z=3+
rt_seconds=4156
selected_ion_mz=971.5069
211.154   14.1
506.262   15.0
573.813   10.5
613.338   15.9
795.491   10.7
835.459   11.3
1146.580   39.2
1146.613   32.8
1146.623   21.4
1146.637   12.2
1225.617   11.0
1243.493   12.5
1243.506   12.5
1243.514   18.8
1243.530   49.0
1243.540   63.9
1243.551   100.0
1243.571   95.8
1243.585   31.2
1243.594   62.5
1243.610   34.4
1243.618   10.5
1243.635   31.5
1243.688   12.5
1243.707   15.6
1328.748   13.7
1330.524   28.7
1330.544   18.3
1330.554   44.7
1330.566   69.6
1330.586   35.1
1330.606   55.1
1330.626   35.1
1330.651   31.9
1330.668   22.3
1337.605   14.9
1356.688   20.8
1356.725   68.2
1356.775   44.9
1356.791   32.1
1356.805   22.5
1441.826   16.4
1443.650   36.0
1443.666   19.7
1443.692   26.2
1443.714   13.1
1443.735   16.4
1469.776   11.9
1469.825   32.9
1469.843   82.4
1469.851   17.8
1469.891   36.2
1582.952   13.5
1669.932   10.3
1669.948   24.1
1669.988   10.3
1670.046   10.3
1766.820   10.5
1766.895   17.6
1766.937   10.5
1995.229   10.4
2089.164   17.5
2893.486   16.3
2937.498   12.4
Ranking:
- VDITRPLSYTPLIISPQGEYYMEVK 90%
Calculated monoisotopic mass: 2911.5041 Da; Precursor mass error: -1.8 ppm; Intensity explained: 24%; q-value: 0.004; Peptide ends: one end was not made by the enzyme; Order taken from the database: V1-T10, P16-Y21, M22-K25
Peak labels: y10 at 1243.571 | b13 at 1469.843 | y11 at 1330.606 | b12 at 1356.775 | b10 at 1146.613 | y12 at 1443.692 | b15 at 1669.948 | y15 at 1766.895 | b11-H2O^2 at 613.338 | y4 at 506.262 | b11 at 1243.688 | b10^2 at 573.813

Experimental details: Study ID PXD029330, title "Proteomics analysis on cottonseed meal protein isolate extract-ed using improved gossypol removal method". Sample origin: Gossypium hirsutum. Enzymatic digestion was performed using trypsin. Instrument of acquisition: TripleTOF 6600.